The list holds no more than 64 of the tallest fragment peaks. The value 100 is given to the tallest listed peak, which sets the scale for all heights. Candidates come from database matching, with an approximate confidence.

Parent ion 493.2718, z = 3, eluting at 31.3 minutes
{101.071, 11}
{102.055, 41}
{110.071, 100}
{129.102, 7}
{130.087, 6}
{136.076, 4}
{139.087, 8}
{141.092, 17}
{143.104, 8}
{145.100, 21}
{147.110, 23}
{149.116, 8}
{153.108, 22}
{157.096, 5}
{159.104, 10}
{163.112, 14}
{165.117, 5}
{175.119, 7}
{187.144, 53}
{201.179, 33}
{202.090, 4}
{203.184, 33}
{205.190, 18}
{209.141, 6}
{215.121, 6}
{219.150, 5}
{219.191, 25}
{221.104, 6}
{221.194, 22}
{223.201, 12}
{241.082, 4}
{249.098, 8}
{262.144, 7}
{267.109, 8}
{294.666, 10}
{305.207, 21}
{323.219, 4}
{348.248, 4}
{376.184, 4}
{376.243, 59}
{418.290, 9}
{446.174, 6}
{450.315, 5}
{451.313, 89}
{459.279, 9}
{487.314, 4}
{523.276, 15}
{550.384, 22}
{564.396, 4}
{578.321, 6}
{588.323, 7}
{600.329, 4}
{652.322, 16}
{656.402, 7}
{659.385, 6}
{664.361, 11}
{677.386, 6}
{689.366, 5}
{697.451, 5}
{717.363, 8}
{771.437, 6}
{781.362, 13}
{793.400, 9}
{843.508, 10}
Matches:
#1 (+304.21)-AM(+15.99)EEFVK(+304.21) (0.90)
Chemical formula: C52[13C]14H108N14[15N]2O19S
Calculated monoisotopic mass: 1476.8108 Da
Bond coverage: 6 of 6
From protein: LIM and cysteine rich domains 1 (LMCD1, A0A452EDQ2)
Residues: 183-189
Protein's organism: Capra hircus
Order not fixed by the main ion series: none
Interpreted peaks: 451.313 y1 | 550.384 y2 | 697.451 y3 | 376.243 b1 | 523.276 b2 | 652.322 b3 | 781.362 b4 | 459.279 b2-CH4SO | 588.323 b3-CH4SO | 717.363 b4-CH4SO | 348.248 a1 | 376.184 internal EFV | 102.055 E immonium | 305.207 intact tag

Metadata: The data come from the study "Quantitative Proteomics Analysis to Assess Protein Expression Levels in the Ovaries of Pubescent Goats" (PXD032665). The sample comes from Capra hircus. The sample: strain: Anhui white goat; material: ovary; itraq mix: prepubertal and pubertal ovaries. Digestion protease: trypsin. The peptides were measured on Q Exactive HF.